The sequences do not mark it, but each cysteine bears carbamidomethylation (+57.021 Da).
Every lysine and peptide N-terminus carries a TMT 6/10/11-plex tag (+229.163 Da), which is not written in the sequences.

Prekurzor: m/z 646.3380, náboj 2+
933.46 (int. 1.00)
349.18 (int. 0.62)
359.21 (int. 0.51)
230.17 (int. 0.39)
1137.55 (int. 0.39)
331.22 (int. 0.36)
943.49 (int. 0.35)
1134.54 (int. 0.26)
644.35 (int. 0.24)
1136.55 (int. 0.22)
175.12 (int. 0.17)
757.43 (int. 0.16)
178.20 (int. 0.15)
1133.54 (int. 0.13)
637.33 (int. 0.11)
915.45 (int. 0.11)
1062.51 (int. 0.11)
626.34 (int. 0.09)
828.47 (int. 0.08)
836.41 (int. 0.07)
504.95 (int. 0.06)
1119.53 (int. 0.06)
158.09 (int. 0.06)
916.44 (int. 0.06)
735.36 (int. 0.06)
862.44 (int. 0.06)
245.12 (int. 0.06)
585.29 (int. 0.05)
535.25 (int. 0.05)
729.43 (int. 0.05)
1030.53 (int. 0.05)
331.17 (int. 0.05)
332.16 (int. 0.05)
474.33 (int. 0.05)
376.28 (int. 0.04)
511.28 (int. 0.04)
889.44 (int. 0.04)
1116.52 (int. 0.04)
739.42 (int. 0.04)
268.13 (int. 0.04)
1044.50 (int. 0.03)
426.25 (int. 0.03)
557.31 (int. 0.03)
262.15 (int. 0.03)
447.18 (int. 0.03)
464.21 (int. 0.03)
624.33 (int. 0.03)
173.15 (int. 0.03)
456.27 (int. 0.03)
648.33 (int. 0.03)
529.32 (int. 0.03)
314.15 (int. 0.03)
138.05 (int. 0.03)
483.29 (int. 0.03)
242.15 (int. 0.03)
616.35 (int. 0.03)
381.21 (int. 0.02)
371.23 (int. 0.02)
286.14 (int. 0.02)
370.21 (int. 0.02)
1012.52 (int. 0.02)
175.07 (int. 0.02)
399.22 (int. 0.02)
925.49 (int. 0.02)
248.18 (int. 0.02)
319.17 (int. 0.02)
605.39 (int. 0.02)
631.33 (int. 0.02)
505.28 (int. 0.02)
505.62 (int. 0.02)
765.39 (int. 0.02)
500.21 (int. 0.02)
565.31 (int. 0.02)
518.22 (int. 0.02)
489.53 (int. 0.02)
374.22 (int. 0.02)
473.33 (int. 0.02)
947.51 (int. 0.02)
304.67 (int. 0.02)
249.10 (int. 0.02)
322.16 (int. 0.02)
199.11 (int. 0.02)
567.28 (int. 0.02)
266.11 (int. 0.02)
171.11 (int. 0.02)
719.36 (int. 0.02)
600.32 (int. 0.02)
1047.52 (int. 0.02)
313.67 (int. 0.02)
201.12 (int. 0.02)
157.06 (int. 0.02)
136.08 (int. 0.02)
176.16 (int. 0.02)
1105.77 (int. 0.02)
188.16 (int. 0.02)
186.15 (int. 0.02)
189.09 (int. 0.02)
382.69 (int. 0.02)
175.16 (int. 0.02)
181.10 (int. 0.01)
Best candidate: EPTSIADSSR 0.99
Monoisotopic mass: 1290.6618 Da
Precursor mass error: -0.3 ppm
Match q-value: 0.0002
From protein: Palmitoyltransferase ZDHHC5 (Zdhhc5, Q8VDZ4)
Observed mass: 1290.661 Da
Order not shown by the fragments: none
Matched peaks: y1 = 175.12 | y2 = 262.15 | y3 = 349.18 | y4 = 464.21 | y5 = 535.25 | y5^2 = 268.13 | y6 = 648.33 | y7 = 735.36 | y8 = 836.41 | y9 = 933.46 | b1 = 359.21 | b2 = 456.27 | b3 = 557.31 | b4 = 644.35 | b5 = 757.43 | b6 = 828.47 | b7 = 943.49 | b8 = 1030.53 | y1-NH3 = 158.09 | y2-NH3 = 245.12 | y3-H2O = 331.17 | y3-NH3 = 332.16 | y4-NH3 = 447.18 | y5-NH3 = 518.22 | y9-H2O = 915.45 | y9-NH3 = 916.44 | b4-H2O = 626.34 | b5-H2O = 739.42 | b7-H2O = 925.49 | b8-H2O = 1012.52 | a1 = 331.22 | a3 = 529.32 | a4 = 616.35 | a5 = 729.43 | precursor-H2O^2 = 637.33 | internal SS-H2O = 157.06 | internal PT-CO = 171.11 | internal SS = 175.07 | internal PT-H2O = 181.10 | internal TS = 189.09 | internal PT = 199.11 | internal SI = 201.12 | internal PTS = 286.14 | internal PTSI = 399.22 | internal PTSIAD = 585.29 | intact tag = 230.17
Likely also present: GSHCSGSGDPAEYNLR, 3+, precursor 645.97. Ions: b2 = 374.22 | b3 = 511.28 | y4 = 565.31 | y6 = 765.39 | y7 = 862.44

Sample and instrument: organism=Mus musculus. The protease here was trypsin. Fragmentation by HCD; spectra measured on Orbitrap Fusion Lumos.